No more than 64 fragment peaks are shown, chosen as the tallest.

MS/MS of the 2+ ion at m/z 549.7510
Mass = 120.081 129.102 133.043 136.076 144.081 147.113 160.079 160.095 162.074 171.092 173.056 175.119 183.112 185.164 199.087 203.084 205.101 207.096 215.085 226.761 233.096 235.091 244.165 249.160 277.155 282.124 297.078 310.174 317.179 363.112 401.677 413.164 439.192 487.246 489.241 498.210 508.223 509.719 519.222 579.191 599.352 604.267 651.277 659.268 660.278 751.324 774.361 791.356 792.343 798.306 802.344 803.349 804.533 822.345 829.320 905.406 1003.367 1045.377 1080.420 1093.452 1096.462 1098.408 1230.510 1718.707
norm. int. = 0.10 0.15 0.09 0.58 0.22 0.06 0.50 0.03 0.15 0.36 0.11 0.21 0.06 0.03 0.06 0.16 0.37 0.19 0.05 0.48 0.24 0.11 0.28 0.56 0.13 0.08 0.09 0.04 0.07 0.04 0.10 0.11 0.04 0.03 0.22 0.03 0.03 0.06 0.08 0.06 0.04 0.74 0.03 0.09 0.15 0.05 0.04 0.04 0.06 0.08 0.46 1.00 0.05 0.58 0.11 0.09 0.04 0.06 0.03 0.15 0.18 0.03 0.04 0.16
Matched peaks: 147.113 = y1 +K; 244.165 = y2 +P; 519.222 = y4 +C(cam)D; 822.345 = y7 +ATM; 277.155 = b2 +YI; 129.102 = y1-H2O; 249.160 = a2; 133.043 = imm(C(cam)); 136.076 = imm(Y)
Proposed peptides:
1) YIATMC(cam)DPK - 0.75

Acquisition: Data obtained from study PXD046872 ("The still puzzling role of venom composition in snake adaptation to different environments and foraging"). The sample: material: venom (pooled per species); extract: in-solution tryptic digest (FASP); setting: wild-caught, Amazon rainforest. Digest: trypsin. Spectra from Orbitrap Exploris 480.